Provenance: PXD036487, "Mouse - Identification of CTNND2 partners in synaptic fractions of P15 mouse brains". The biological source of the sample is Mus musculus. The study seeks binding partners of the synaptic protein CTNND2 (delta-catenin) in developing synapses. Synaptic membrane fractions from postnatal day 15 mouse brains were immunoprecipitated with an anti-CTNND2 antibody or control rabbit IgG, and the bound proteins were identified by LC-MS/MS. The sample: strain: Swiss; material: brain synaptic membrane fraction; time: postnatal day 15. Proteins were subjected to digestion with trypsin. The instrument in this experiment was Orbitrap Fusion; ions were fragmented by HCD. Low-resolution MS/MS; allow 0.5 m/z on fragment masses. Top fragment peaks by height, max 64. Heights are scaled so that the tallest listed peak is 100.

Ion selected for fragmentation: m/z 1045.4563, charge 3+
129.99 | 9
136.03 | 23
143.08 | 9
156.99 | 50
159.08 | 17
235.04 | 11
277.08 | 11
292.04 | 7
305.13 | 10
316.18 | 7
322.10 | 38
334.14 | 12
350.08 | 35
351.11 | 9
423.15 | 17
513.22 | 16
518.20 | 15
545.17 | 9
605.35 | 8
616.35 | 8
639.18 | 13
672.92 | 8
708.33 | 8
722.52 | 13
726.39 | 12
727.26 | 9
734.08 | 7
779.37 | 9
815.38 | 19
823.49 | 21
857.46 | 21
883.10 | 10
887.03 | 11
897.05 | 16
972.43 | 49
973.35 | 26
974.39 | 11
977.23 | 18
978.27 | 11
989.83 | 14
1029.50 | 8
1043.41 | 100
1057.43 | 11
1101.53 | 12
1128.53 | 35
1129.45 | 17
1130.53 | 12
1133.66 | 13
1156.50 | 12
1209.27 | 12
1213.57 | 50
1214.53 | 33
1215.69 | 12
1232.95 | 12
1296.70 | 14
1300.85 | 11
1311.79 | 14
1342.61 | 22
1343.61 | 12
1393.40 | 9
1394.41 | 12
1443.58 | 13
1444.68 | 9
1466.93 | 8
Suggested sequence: WYYPFHYAPFASDFEGIADMSSEFEK [very high, 99%]
Monoisotopic mass: 3133.3480 Da; Share of listed intensity explained: 64%; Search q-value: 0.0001; Source protein: 5'-3' exoribonuclease 2 (Xrn2, Q9DBR1); Protein positions: 562-587; Protein's organism: Mus musculus; Residues whose order the peaks leave open: W1-Y2, P4-Y7, P9-A11, S12-D13, S22-E23, F24-K26
Identified fragments: imm. Y at 136.03, imm. W at 159.08, a2 at 322.10, b2 at 350.08, b2 isotope at 351.11, y3 at 423.15, b3 at 513.22, y5 at 639.18, y6-H2O at 708.33, b11^2 at 722.52, y6 at 726.39, b13^2 at 823.49, y7 at 857.46, b14^2 at 897.05, y8 at 972.43, y8 isotope at 973.35, b16^2 at 989.83, a7 at 1029.50, y9 at 1043.41, b7 at 1057.43, b8 at 1128.53, b8 isotope at 1129.45, y10 at 1156.50, y11 at 1213.57, y11 isotope at 1214.53, y23^2 at 1311.79, y12 at 1342.61, y12 isotope at 1343.61, y24^2 at 1393.40, b11 at 1443.58, b11 isotope at 1444.68